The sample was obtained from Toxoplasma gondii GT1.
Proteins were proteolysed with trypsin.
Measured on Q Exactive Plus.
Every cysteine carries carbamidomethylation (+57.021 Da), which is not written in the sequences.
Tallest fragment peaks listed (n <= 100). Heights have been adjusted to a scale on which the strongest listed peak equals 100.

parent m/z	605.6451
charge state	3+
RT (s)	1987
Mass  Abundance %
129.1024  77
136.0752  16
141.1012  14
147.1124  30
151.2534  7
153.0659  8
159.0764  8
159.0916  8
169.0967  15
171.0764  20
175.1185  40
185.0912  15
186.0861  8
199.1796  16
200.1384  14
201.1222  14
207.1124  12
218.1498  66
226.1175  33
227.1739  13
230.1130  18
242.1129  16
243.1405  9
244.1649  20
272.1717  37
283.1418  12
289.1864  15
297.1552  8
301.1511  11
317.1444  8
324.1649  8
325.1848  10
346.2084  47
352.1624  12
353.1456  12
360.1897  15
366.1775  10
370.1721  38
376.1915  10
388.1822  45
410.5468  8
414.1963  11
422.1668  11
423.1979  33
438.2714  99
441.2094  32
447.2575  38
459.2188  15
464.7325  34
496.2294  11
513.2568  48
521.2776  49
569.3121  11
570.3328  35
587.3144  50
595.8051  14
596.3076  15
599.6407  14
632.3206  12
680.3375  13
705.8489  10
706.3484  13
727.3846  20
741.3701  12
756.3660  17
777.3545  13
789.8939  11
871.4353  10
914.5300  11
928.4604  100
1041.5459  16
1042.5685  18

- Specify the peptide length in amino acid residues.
  It has 17 residues.

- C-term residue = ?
  Arginine, R.

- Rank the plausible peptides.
  QTGCTILLGGSTIHNSR
Estimated probability: 99%

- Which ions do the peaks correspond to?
  y9 (928.46); y10++ (521.28); y4 (513.26); y1 (175.12); y9++ (464.73); y6 (727.38); b2 (230.11); b7-H2O (756.37); y10 (1041.55); precursor-H2O+++ (599.64); y4-NH3 (496.23); y11-NH3++ (569.31); y3 (376.19); y8 (871.44)

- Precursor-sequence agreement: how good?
  Using the theoretical m/z of 605.6441, one obtains an error of +1.6 ppm.

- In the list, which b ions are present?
  b2.

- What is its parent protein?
  Sec1 family protein (TGGT1_271060, A0A125YXG6), residues 595 to 611.